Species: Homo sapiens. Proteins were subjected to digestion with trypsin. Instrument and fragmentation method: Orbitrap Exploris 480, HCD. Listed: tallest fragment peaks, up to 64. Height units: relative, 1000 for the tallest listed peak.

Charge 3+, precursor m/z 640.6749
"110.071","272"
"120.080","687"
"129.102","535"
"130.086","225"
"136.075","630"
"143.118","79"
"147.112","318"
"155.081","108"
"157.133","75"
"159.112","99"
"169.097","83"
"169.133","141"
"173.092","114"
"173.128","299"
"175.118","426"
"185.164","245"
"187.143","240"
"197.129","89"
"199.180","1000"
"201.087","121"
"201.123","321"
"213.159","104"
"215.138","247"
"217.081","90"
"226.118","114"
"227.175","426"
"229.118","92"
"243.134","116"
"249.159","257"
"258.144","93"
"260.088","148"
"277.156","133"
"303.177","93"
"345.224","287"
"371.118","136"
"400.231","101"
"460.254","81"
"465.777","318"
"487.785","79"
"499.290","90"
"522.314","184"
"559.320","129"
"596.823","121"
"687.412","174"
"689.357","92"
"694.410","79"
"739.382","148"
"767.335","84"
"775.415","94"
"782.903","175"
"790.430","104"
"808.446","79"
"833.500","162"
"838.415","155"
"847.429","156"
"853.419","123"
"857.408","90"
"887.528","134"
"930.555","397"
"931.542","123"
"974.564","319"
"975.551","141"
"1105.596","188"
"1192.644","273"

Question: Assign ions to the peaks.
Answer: y1 = 175.118; a2 = 199.180; b2 = 227.175; internal-SGD = 260.088; y3 = 345.224; y4 = 460.254; y9^2 = 487.785; y5 = 559.320; y11^2 = 596.823; y6 = 687.412; y14^2 = 739.382; y15^2 = 782.903; y16-18^2 = 838.415; y16^2 = 847.429; y8 = 887.528; y9 = 974.564; y10 = 1105.596; y11 = 1192.644

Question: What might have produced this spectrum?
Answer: LLESGDLSMSSIKVDGIR
Confidence in the match: 99%

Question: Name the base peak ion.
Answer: For m/z 199.180, the assignment is a2: the first 2 residues (LL), charge 1+, minus CO.

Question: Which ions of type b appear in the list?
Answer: b2.